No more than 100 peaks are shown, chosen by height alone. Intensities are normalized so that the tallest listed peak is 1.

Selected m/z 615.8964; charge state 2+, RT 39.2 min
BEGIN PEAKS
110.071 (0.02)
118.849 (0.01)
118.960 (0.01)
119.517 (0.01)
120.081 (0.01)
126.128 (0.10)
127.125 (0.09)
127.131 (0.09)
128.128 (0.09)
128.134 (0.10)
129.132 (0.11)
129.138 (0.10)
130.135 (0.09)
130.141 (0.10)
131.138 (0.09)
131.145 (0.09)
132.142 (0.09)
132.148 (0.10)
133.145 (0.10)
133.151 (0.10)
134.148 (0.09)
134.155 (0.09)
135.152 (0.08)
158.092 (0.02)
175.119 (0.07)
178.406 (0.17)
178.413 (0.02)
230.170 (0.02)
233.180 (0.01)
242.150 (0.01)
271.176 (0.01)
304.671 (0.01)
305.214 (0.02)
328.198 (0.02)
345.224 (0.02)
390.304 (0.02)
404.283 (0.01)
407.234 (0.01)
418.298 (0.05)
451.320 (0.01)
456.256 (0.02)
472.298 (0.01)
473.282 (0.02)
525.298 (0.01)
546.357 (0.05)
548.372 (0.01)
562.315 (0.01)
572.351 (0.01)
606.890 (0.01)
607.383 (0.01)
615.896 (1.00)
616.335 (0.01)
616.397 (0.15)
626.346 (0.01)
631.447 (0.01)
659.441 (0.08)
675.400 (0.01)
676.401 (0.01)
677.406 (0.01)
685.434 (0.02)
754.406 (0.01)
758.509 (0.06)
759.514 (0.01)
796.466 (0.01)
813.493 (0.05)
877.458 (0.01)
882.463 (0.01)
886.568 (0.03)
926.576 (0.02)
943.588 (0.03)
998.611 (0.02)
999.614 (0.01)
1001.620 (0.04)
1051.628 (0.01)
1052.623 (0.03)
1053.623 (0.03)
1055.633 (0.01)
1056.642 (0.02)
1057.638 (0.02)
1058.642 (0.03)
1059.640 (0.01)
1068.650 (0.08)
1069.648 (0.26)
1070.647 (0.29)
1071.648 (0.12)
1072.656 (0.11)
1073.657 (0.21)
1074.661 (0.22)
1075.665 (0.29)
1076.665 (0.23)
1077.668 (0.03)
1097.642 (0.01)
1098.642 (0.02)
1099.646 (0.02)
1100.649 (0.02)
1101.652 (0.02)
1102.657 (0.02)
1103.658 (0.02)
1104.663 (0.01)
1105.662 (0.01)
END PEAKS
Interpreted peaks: y1 +R 175.119, y3 +GI 345.224, y4 +Q 473.282, y5 +V 572.351, y6 +L 685.434, y7 +Q 813.493, b1 +[+304.2071]-L 418.298, b2 +Q 546.357, b3 +L 659.441, b4 +V 758.509, b5 +Q 886.568, b6 +G 943.588, y1-NH3 158.092, y2-NH3 271.176, y3-NH3 328.198, y4-NH3 456.256, y7-NH3 796.466, a1 390.304, a3 631.447, precursor-H2O++ 606.890, precursor-NH3++ 607.383, precursor++ 615.896, cleaved tag 305.214, reporter ion 126.128, reporter ion 127.125, reporter ion 127.131, reporter ion 128.128, reporter ion 128.134, reporter ion 129.132, reporter ion 129.138, reporter ion 130.135, reporter ion 130.141, reporter ion 131.138, reporter ion 131.145, reporter ion 132.142, reporter ion 132.148, reporter ion 133.145, reporter ion 133.151, reporter ion 134.148, reporter ion 134.155, reporter ion 135.152, precursor++ M+1 616.397, b4 M+1 759.514
Suggested sequence: [+304.2071]-LQLVQGIR (99%)
Molecular formula: C49[13C]7H100N14[15N]2O14 | Calculated monoisotopic mass: 1229.7780 Da | Cleavages seen: 7 of 7 | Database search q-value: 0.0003 | From protein: Protein PAT1 homolog 1 (PATL1, Q86TB9) | Neutral mass: 1229.778 Da

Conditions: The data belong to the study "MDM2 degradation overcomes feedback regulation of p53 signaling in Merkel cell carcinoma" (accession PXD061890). Species sampled: Homo sapiens. The proteins were cleaved with trypsin. The spectra come from Orbitrap Fusion Lumos, and fragmentation was by HCD.